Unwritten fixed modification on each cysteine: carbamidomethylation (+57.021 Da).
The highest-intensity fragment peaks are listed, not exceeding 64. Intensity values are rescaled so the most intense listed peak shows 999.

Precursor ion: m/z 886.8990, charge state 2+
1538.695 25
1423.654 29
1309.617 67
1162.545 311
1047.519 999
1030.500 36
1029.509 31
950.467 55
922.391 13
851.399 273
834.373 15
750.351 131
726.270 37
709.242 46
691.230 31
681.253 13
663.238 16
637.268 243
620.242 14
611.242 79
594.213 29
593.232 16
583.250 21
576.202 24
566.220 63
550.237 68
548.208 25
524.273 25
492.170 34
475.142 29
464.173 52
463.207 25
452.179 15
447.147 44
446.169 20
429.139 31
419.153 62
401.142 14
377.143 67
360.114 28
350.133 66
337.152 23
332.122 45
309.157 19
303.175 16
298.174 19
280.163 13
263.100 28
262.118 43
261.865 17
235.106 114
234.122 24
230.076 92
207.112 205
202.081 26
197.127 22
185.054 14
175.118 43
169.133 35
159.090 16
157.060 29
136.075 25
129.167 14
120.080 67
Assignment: SFDNFDPVTLSSCQR (confidence 99%)
Molecular formula: C75H113N21O27S | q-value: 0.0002 | Order not shown by the fragments: S1-F2
Fragment annotation: {"120.08": "imm(F)", "169.13": "int PV-CO", "175.12": "y1", "197.13": "int PV", "202.08": "int DN-CO", "207.11": "a2", "230.08": "int DN", "234.12": "int NF-CO", "235.11": "b2", "262.12": "int NF", "263.10": "int FD", "280.16": "int PVT-H2O", "298.17": "int PVT", "303.18": "y2", "332.12": "b3-H2O", "350.13": "b3", "377.14": "int FDN", "446.17": "b4-H2O", "447.15": "b4-NH3", "463.21": "y3", "464.17": "b4", "492.17": "int DNFD", "550.24": "y4", "583.25": "a5", "593.23": "b5-H2O", "594.21": "b5-NH3", "611.24": "b5", "620.24": "y5-NH3", "637.27": "y5", "709.24": "b6-NH3", "726.27": "b6", "750.35": "y6", "834.37": "y7-NH3", "851.40": "y7", "922.39": "b8", "950.47": "y8", "1029.51": "y9-H2O", "1030.50": "y9-NH3", "1047.52": "y9", "1162.55": "y10", "1309.62": "y11", "1423.65": "y12", "1538.70": "y13"}

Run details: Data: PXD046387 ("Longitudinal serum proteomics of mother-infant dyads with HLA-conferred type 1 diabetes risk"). Sample organism: Homo sapiens. Proteolysis was carried out with trypsin. Mass spectrometer Q Exactive HF, fragmentation HCD.